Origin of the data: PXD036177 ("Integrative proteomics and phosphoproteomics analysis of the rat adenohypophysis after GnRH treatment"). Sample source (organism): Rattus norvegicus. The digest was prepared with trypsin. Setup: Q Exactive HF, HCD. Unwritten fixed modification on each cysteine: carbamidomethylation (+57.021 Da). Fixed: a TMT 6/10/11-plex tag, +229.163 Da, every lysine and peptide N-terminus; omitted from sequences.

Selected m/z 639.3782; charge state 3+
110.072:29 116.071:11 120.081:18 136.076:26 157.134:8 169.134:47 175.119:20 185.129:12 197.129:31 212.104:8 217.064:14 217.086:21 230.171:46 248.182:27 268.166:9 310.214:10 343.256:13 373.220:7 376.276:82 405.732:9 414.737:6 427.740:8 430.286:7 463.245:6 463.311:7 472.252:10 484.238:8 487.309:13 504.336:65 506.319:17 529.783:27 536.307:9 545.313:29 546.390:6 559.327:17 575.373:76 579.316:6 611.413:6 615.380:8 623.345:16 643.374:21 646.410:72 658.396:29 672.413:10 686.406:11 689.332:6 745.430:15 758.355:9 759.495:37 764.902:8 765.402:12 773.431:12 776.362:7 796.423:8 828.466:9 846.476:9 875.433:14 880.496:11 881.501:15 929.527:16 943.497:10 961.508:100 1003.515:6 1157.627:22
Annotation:
376.276 → y1 +K
504.336 → y2 +Q
575.373 → y3 +A
646.410 → y4 +A
759.495 → y5 +L
686.406 → y11²⁺
430.286 → b2 +SL
545.313 → b3 +D
658.396 → b4 +L
745.430 → b5 +S
846.476 → b6 +T
961.508 → b7 +D
1157.627 → b9 +PV
487.309 → y2-NH3
828.466 → b6-H2O
943.497 → b7-H2O
157.134 → internal LA-CO
169.134 → internal PV-CO
185.129 → internal LA
197.129 → internal PV
310.214 → internal PVL
230.171 → tag ion
Peptide call: SLDLSTDPVLAAQK (prob. 0.99)
Calculated mass: 1915.1032 Da; Mass error: +5.0 ppm; Cleavages seen: 11 of 13; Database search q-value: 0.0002; Protein match: Angiotensinogen (Agt, P01015); Protein positions: 228-241; Taxon: Rattus norvegicus; Observed mass: 1915.113 Da; Residues the ladder does not order: S1-L2, P8-V9